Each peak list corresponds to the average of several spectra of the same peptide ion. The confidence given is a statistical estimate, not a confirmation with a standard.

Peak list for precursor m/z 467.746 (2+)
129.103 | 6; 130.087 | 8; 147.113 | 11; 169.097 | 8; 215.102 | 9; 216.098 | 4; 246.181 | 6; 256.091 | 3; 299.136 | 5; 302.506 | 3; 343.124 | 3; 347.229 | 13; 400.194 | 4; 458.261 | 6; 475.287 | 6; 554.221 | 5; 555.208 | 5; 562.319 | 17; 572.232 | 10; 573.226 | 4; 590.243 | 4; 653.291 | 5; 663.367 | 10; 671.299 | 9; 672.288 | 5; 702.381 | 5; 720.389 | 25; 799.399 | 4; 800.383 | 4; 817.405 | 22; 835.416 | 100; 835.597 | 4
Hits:
- VN[Deamidated]GTSQTVK: 0.99
Molecular formula: C38H67N11O16; Bonds covered: 8 of 8
Ions assigned:
mz,ion
129.103,y(1)-H2O
130.087,y(1)-NH3
147.113,y(1)
215.102,b(2)
216.098,int SQ
246.181,y(2)
347.229,y(3)
458.261,y(4)-NH3
475.287,y(4)
562.319,y(5)
663.367,y(6)
671.299,b(7)-H2O
672.288,b(7)-NH3
702.381,y(7)-H2O
720.389,y(7)
817.405,y(8)-H2O
835.416,y(8)

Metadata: This one is from Escherichia coli. Fragmentation = HCD.